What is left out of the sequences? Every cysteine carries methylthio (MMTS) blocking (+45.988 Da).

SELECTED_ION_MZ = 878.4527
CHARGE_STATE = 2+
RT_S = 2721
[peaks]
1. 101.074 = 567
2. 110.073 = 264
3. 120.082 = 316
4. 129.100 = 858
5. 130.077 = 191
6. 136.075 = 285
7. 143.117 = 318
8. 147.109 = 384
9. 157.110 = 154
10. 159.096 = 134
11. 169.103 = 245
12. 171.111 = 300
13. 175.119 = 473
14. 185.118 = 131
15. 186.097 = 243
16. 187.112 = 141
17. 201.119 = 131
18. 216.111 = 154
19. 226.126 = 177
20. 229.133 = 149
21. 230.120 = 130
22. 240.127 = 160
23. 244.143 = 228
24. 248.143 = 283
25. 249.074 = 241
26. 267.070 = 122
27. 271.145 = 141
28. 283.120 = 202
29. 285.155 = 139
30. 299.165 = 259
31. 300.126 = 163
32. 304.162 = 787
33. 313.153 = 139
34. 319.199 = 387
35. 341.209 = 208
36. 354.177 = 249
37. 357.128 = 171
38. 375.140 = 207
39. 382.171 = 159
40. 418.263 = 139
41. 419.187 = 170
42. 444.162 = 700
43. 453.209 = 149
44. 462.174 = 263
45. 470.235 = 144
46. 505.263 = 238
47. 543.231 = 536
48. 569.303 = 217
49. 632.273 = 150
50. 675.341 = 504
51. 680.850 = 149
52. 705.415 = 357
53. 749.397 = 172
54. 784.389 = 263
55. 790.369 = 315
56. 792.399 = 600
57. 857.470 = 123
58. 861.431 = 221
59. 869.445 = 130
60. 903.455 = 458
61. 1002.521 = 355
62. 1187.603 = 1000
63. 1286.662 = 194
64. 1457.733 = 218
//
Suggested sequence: AVQGNVGQVLDQKDER - high
Modifications: none
Calculated monoisotopic mass: 1754.8911 Da
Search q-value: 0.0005
Residues whose order the peaks leave open: A1-V2, G4-N5, G7-Q8, Q12-K13
Ion assignments:
1187.603 y10
304.162 y2
675.341 y5
175.119 y1
903.455 y7
1002.521 y8
143.117 a2
790.369 y6
171.111 b2
784.389 y14-H2O++
1457.733 y13
569.303 b6
1286.662 y11
419.187 y3
453.209 b5-NH3
470.235 b5
285.155 internal VQG
869.445 prec-H2O++

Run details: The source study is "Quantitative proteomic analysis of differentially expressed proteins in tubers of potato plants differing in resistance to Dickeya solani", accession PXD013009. Taxon: Solanum tuberosum. Sample conditions: material: tuber tissue. The protease used was trypsin. Recorded on Q Exactive.